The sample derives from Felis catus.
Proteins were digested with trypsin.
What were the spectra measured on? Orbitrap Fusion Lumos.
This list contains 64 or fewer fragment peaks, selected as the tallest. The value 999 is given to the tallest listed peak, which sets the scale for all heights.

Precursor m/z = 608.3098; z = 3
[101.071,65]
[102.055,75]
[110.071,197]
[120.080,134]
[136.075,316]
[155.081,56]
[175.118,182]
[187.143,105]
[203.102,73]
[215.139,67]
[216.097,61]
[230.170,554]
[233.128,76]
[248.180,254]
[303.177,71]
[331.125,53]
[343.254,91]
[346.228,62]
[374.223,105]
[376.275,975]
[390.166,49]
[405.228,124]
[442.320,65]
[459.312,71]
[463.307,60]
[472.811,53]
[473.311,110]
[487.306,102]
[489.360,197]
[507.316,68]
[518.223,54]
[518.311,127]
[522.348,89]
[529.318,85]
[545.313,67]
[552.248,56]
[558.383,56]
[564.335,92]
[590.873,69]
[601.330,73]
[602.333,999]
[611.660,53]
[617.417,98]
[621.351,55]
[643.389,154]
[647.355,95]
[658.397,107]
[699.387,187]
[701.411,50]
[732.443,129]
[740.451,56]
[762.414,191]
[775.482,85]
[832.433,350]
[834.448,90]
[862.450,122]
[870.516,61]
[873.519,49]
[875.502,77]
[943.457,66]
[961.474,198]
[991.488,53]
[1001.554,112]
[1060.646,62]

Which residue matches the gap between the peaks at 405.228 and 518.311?
They sit 113.083 apart, and that matches leucine or isoleucine (L/I) (residue mass 113.084).

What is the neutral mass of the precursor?
In daltons, 1821.908, from (m/z − 1.00728) × 3.

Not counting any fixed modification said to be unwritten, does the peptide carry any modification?
Yes; a TMT 6/10/11-plex tag on the N-terminus.

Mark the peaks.
Q immonium = 101.071, E immonium = 102.055, Y immonium = 136.075, y1 = 175.118, cleaved tag = 230.170, a2 = 346.228, b2 = 374.223, int. PYE = 390.166, y3 = 405.228, a3 = 459.312, b3 = 487.306, y4 = 518.311, b4 = 602.333, y5 = 647.355, b5 = 699.387, y7 = 832.433, b6 = 862.450, y8-18 = 943.457, y8 = 961.474, b7 = 991.488

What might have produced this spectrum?
(tmt)-GSLDPYEGQEIMVR
Reliability: 99%

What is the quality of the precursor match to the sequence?
Taking 608.3117 as the calculated m/z, the error equals -3.2 ppm.

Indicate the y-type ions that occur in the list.
y1, y3, y4, y5, y7 and y8.

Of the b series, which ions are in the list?
b2, b3, b4, b5, b6 and b7.

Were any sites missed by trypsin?
Zero.